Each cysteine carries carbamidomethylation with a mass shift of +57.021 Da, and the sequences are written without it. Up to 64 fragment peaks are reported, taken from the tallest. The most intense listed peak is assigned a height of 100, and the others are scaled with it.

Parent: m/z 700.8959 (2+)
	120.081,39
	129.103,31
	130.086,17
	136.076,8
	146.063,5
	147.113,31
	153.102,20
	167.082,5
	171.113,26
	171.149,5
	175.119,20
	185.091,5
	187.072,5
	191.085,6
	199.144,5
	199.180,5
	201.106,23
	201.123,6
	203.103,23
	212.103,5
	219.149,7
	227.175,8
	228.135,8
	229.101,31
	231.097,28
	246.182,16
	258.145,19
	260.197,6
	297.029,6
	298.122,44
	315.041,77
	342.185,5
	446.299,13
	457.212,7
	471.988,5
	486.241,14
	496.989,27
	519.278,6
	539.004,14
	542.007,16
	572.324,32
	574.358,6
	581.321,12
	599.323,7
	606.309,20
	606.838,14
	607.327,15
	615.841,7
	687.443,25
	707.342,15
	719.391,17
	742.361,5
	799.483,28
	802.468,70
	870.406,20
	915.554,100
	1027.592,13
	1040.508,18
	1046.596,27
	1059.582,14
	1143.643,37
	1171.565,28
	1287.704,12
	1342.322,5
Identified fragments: [(147.113, "y1 +K"), (246.182, "y2 +V"), (446.299, "y4 +TV"), (574.358, "y5 +Q"), (687.443, "y6 +L"), (802.468, "y7 +D"), (915.554, "y8 +I"), (1046.596, "y9 +M"), (1143.643, "y10 +P"), (572.324, "y10^2"), (615.841, "y11^2 +S"), (1287.704, "y12 +G"), (171.113, "b2 +IG"), (258.145, "b3 +S"), (486.241, "b5 +PM"), (599.323, "b6 +I"), (129.103, "y1-H2O"), (130.086, "y1-NH3"), (606.838, "y11-H2O^2"), (607.327, "y11-NH3^2"), (153.102, "b2-H2O"), (167.082, "int. SP-H2O"), (171.149, "int. VV-CO"), (185.091, "int. SP"), (199.144, "int. VV"), (201.106, "int. PM-CO"), (201.123, "int. TV"), (229.101, "int. PM"), (342.185, "int. PMI"), (457.212, "int. PMID")]
Putative peptide: IGSPMIDLQTVVK [confident]
Modifications: none; Monoisotopic mass: 1399.7745 Da; Precursor error: +2.0 ppm; Bonds covered: 11 of 12; Protein: Meckelin (TMEM67, Q5HYA8); Neutral mass: 1399.777 Da

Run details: The specimen is from Homo sapiens. enzyme=trypsin. Spectra were acquired by HCD fragmentation.